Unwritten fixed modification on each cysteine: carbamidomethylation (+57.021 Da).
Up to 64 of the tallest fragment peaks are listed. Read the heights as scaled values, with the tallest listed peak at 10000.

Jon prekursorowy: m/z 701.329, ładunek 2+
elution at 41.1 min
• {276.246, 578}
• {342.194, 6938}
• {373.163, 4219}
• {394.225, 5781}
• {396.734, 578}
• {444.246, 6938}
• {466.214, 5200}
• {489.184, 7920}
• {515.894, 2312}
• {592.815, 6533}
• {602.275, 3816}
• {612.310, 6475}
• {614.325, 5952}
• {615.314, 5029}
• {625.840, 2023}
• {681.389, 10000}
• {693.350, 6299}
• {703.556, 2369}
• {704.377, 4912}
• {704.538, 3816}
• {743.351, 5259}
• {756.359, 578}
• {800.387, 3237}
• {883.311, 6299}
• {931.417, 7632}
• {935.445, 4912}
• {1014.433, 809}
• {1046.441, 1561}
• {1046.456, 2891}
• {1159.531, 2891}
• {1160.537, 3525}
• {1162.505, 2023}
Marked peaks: y8++ 466.214 | b5 602.275 | y5 614.325 | y6 743.351 | y7 800.387 | y8 931.417 | y9 1046.456 | y10 1159.531 | y10 M+1 1160.537
Possible sequences:
1. ELLDMGETTHQK | 90%
Molecular formula: C58H96N16O22S
Explained intensity: 29%
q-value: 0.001
Termini: one end was not made by the enzyme

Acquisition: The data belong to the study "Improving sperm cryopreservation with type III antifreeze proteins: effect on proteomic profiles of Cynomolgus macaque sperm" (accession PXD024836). Sample details: organism: Macaca fascicularis; material: sperm. Proteins were cut into peptides with trypsin. The mass spectrometer was timsTOF Pro.